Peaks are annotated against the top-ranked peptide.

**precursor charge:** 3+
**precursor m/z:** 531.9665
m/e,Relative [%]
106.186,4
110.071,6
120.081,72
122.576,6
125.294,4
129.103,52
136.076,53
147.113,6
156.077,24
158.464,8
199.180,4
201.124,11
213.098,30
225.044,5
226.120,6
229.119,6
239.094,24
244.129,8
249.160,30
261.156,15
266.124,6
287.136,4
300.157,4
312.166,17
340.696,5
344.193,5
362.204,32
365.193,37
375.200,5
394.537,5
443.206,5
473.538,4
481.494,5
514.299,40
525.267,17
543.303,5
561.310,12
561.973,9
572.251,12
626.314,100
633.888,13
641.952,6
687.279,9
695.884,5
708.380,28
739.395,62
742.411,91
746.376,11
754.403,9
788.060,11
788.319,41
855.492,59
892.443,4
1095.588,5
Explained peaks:
ion	m/z
y1 +K	147.11
y2 +N	261.16
y3 +T	362.20
y4 +Y	525.27
y5 +T	626.31
y6 +L	739.40
b5	514.30
b7 +LD	742.41
b8 +I	855.49
y1-H2O	129.10
y2-NH3	244.13
y3-H2O	344.19
int(LD-CO)	201.12
int(LD)	229.12
int(SQA)	287.14
int(ALD)	300.16
imm. Y	136.08
Best hit: KVSQALDILTYTNK [near certain, 99%]
Modifications: none
Error: +0.2 ppm
Share of listed intensity explained: 53%
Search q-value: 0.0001
Taxon: Escherichia coli
Precursor neutral mass: 1592.878 Da

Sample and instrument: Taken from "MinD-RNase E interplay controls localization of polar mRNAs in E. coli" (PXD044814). Organism of origin: Escherichia coli. For digestion, trypsin was used. Which instrument? Q Exactive Plus. Fragments with a clear isotope pattern were recalculated as singly charged ions.